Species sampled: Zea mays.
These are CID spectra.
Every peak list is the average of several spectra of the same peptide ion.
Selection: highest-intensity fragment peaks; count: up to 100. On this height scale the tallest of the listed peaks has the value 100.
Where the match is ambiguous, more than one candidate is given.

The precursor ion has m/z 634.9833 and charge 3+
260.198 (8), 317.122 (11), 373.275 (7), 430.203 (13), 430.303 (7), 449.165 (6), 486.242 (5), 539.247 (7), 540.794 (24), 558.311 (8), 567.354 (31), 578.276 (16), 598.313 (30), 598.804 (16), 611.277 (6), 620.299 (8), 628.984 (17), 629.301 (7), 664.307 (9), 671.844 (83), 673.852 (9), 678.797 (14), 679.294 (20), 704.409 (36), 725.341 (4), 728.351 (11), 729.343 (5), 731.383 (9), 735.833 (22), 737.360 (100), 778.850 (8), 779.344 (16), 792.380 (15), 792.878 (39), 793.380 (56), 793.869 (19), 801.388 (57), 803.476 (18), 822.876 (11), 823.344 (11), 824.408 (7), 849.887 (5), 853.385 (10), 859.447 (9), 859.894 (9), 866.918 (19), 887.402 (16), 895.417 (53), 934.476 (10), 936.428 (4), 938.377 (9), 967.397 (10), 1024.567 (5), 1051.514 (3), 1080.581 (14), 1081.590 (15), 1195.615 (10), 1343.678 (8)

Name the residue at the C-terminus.
K = lysine.

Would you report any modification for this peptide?
The answer is no.

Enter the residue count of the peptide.
17 residues.

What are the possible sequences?
LGMQMFDGGYVHHGLLK
Est. probability: 99%
Alternative assignments: n/a

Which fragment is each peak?
737.360  y13++
671.844  y12++
801.388  y14++
793.380  y14-NH3++ 13C
895.417  y16++
792.878  y14-NH3++
704.409  y6
567.354  y5
598.313  y11++
540.794  y10++
866.918  y15++
793.869  y14-NH3++ 13C2
803.476  y7
628.984  prec-H2O+++
578.276  y15+++
1081.590  y10 13C
792.380  y14-H2O++
1080.581  y10
430.203  b4
823.344  b7
728.351  y13-H2O++
317.122  internal GMQ
1195.615  y11
260.198  y2
430.303  y4
373.275  y3
629.301  prec-NH3+++